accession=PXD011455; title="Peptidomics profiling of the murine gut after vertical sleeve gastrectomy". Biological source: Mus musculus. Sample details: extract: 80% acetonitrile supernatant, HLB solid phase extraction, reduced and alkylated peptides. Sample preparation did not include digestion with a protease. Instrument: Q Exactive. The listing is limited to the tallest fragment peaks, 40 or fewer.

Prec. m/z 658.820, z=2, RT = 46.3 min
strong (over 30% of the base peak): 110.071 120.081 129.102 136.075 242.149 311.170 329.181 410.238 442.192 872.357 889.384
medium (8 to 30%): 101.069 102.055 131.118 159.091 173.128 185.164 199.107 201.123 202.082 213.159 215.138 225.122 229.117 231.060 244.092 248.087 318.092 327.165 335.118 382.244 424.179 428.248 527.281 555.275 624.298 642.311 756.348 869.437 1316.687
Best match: LQSVPTGADLSND (0.99)
Formula: C54H89N15O23; Theoretical neutral mass: 1315.6256 Da; Share of listed intensity explained: 64%; Bond coverage: 6 of 12; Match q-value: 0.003; Taxon: Mus musculus; Order taken from the database: L1-Q2, P5-D9, N12-D13
Fragment matches: y2 at 248.087 | y3 at 335.118 | y9 at 889.384 | b2 at 242.149 | b3 at 329.181 | b4 at 428.248 | b9 at 869.437 | y2-17 at 231.060 | y3-17 at 318.092 | y9-17 at 872.357 | b2-17 at 225.122 | b3-18 at 311.170 | b4-18 at 410.238 | internal LS-28 at 173.128 | internal PT at 199.107 | internal LS at 201.123 | internal SN at 202.082 | internal DL at 229.117 | internal GAD at 244.092 | internal PTGA at 327.165 | internal PTGAD at 442.192 | internal PTGADL at 555.275 | imm. Q at 101.069